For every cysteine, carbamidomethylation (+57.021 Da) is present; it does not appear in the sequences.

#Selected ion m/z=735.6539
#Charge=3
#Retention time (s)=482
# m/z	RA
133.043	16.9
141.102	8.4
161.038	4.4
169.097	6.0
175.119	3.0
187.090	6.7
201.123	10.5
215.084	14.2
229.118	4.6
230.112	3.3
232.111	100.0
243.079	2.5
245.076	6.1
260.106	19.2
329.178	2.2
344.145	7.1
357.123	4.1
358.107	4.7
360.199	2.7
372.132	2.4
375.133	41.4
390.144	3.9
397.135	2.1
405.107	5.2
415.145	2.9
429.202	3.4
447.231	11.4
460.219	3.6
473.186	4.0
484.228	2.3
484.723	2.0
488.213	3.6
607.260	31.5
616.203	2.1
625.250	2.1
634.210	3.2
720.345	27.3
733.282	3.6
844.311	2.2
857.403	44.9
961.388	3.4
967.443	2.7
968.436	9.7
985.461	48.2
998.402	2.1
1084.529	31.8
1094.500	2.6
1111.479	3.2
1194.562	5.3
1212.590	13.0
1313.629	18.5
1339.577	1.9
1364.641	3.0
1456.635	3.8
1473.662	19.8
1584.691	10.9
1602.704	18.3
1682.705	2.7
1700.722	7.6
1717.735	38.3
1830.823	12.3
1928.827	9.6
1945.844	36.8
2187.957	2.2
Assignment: CVDIDECTQVQHLCSQGR - firm, 99%
PTMs: only the fixed ones | Molecular formula: C86H141N29O33S3 | Theoretical neutral mass: 2203.9409 Da | Precursor error: -0.5 ppm | Explained intensity: 87% | Backbone bonds with an ion: 15 of 17 | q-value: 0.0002 | Order not fixed by the main ion series: C1-V2, Q16-G17
Interpreted peaks:
a1 133.043
y1 175.119
internal DI-CO 201.123
internal DI 229.118
internal TQ 230.112
a2 232.111
internal DE 245.076
b2 260.106
internal DID 344.145
b3-H2O 357.123
y3 360.199
internal CTQ-H2O 372.132
b3 375.133
internal CTQ 390.144
internal DEC 405.107
y7++ 429.202
y4 447.231
a4 460.219
internal DIDE 473.186
y8-H2O++ 484.228
y8-NH3++ 484.723
b4 488.213
y5 607.260
y6 720.345
y7 857.403
y8-H2O 967.443
y8-NH3 968.436
y8 985.461
y9 1084.529
y10 1212.590
y11 1313.629
y12-NH3 1456.635
y12 1473.662
y13-H2O 1584.691
y13 1602.704
y14-NH3 1700.722
y14 1717.735
y15 1830.823
y16-NH3 1928.827
y16 1945.844

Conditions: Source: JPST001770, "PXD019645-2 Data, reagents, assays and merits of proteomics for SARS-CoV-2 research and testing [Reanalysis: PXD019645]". Peptides were generated by digestion with trypsin. Recorded on Orbitrap Fusion Lumos.